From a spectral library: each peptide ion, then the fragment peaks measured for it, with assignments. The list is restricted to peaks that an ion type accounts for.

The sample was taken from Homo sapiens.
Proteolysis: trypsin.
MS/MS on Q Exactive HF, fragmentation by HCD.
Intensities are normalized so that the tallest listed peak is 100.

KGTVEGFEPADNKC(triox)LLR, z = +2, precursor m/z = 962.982
175.119 62 y1+
186.124 3 b2+
199.108 2 internal EP-CO
227.103 4 internal EP
288.203 100 y2+
368.231 3 b4-H2O+
386.240 5 b4+
401.287 28 y3+
515.285 9 b5+
526.263 4 internal PADNK
552.282 12 y4+
572.303 3 b6+
680.376 5 y5+
691.378 3 a7+
701.368 4 b7-H2O+
719.373 13 b7+
794.426 14 y6+
830.405 9 b8-H2O+
848.414 56 b8+
892.411 3 y7-NH3+
909.445 12 y7+
953.976 12 precursor-H2O++
954.468 16 precursor-NH3++
980.481 4 y8+
1016.499 9 b10+
1059.520 5 y9-H2O+
1060.510 7 y9-NH3+
1077.537 64 y9+
1131.531 16 b11+
1188.562 6 y10-H2O+
1206.576 5 y10+
1227.555 2 b12-H2O+
1245.584 6 b12+
1355.673 3 b13-H2O+
1356.642 2 b13-NH3+
1373.672 21 b13+
1410.658 9 y12+
1521.709 3 y13-H2O+
1539.709 4 y13+
1619.747 2 b15-H2O+
1620.751 3 b15-H2O+ isotope
1637.762 11 b15+
1750.837 6 b16+
Est. probability: 90%

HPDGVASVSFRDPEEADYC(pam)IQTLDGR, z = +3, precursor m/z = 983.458
213.087 4 internal PD
232.140 33 y2+
235.119 57 b2+
270.109 5 internal PDG
332.136 30 b3-H2O+
350.147 4 b3+
369.177 3 internal PDGV
440.215 3 internal PDGVA
506.236 4 b5+
561.300 4 y5+
577.280 3 b6+
625.799 9 b12-H2O++
634.805 8 b12++
689.359 6 y6+
738.847 3 b14-H2O++
763.366 3 b8+
802.448 5 y7+
896.394 8 b17-H2O++
905.402 4 b17++
937.773 9 y25+++
938.102 17 y25+++ isotope
976.489 8 y8+
977.450 100 precursor-H2O+++
1049.976 3 y17++
1093.494 8 y18++
1139.546 27 y9+
1143.032 4 y19++
1186.553 14 y20++
1222.067 21 y21++
1254.570 4 y10+
1271.585 4 y22++
1291.094 3 y23-H2O++
1300.110 45 y23++
1325.617 8 y11+
1349.118 10 y24-NH3++
1357.625 45 y24++
1397.641 3 y25-NH3++
1406.153 33 y25++
1454.655 5 y12+
1680.760 26 y14+
Est. probability: 90%

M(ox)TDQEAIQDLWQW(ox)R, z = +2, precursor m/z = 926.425
159.091 7 Imm-W
175.119 42 y1+
221.095 7 a2+
249.091 17 b2+
359.183 100 y2-H2O+
364.119 8 b3+
377.194 12 y2+
487.242 8 y3-H2O+
492.179 6 b4+
505.254 18 y3+
603.203 6 b5-H2O+
621.222 10 b5+
628.256 5 b6-CH4SO+
691.332 23 y4+
692.255 11 b6+
804.419 32 y5+
919.442 26 y6+
1047.503 47 y7+
1143.555 6 y8-NH3+
1160.589 27 y8+
1231.624 39 y9+
1342.653 6 y10-H2O+
1360.666 20 y10+
1488.740 5 y11+
1603.762 9 y12+
Est. probability: 90%

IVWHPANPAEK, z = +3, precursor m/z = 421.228
102.055 10 Imm-E
110.072 51 Imm-H
129.102 43 y1-H2O+
130.087 14 y1-NH3+
147.113 23 y1+
159.092 15 Imm-W
185.165 51 a2+
213.160 9 b2+
258.147 7 y2-H2O+
276.153 5 y2+
283.141 9 internal PAN
298.141 4 internal PAE
347.194 3 y3+
363.693 9 y7++
423.215 30 y8-H2O++
432.223 28 y8++
444.246 23 y4+
451.232 4 internal PANPA
516.750 6 y9-NH3++
525.261 6 y9++
558.289 8 y5+
574.796 8 y10++
580.269 9 internal PANPAE
629.325 6 y6+
708.367 3 y7-H2O+
709.358 3 y7-NH3+
726.379 100 y7+
845.429 3 y8-H2O+
863.439 7 y8+
Est. probability: 99%